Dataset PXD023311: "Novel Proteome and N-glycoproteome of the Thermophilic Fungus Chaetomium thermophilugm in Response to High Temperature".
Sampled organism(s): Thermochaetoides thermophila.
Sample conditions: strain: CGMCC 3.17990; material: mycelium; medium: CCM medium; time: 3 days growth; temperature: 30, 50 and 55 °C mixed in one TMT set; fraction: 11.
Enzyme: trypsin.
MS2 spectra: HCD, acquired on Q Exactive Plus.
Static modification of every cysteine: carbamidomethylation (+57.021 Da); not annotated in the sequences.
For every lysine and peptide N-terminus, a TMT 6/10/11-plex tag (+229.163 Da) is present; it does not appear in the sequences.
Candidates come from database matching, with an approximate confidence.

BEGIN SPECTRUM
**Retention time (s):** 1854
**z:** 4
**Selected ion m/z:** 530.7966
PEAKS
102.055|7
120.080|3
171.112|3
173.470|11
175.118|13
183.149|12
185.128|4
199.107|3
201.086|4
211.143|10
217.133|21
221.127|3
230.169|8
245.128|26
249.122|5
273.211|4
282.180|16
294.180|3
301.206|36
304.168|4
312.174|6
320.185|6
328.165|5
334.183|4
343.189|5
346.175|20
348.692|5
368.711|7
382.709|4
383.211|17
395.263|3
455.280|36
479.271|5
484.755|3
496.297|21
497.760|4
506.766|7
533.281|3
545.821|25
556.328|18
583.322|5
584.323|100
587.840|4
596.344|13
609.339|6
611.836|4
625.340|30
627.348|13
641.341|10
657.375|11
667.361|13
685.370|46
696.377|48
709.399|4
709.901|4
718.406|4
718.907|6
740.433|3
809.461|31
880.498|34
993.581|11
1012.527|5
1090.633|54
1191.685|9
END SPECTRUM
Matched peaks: 175.118 -> y1 | 312.174 -> y2 | 383.211 -> y3 | 496.297 -> y4 | 625.340 -> y5 | 696.377 -> y6 | 348.692 -> y6^2 | 809.461 -> y7 | 880.498 -> y8 | 993.581 -> y9 | 1090.633 -> y10 | 545.821 -> y10^2 | 1191.685 -> y11 | 596.344 -> y11^2 | 718.406 -> y13^2 | 479.271 -> y13^3 | 301.206 -> b1 | 455.280 -> b3 | 584.323 -> b4 | 685.370 -> b5 | 304.168 -> y5-H2O^2 | 709.399 -> y13-H2O^2 | 667.361 -> b5-H2O | 1012.527 -> b8-H2O | 273.211 -> a1 | 556.328 -> a4 | 657.375 -> a5 | 171.112 -> internal-TP-CO | 183.149 -> internal-PL-CO | 185.128 -> internal-LA | 199.107 -> internal-TP | 201.086 -> internal-AE | 211.143 -> internal-PL | 217.133 -> internal-PF-CO | 221.127 -> internal-FT-CO | 245.128 -> internal-PF | 249.122 -> internal-FT | 282.180 -> internal-PLA | 328.165 -> internal-TPF-H2O | 346.175 -> internal-TPF | 395.263 -> internal-PLAL | 627.348 -> internal-PFTPLA | 102.055 -> immonium E | 120.080 -> immonium F | 230.169 -> tag ion | 709.901 -> y13-H2O^2 iso1 | 718.907 -> y13^2 iso1
Assignment: APGETPFTPLALAELAHR
Reliability: 99%
Competing matches: nothing close
Elemental formula: C94[13C]4H155N24[15N]O27
Calculated mass: 2119.1629 Da
Bond coverage: 15 of 17
Neutral mass: 2119.157 Da